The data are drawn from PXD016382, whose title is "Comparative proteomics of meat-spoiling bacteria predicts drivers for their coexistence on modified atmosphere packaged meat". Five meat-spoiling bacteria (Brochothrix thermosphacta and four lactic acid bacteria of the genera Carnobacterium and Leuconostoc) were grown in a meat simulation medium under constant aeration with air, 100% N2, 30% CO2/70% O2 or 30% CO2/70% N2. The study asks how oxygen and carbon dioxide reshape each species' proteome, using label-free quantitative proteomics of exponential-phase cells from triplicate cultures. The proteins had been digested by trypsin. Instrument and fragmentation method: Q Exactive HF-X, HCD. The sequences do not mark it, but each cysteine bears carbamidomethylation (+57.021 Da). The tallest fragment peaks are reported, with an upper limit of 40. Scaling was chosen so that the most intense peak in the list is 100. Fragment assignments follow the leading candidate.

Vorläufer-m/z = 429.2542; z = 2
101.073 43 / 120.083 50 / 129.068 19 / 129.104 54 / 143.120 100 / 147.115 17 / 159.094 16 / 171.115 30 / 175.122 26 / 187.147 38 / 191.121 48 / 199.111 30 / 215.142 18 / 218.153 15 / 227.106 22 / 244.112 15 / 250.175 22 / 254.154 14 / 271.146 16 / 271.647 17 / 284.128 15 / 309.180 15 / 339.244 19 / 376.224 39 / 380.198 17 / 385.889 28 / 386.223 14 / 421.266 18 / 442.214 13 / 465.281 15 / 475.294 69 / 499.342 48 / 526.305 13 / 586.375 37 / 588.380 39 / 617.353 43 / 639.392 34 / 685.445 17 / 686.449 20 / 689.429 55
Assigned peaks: 120.083 [Imm-F]; 147.115 [y1]; 191.121 [a2]; 526.305 [y4]; 639.392 [y5]
Candidate peptides:
1. AFLEHLK, probability 90%
Modifications: none; Elemental formula: C41H64N10O10; Monoisotopic mass: 856.4807 Da; Intensity explained: 14%; Bond coverage: 3 of 6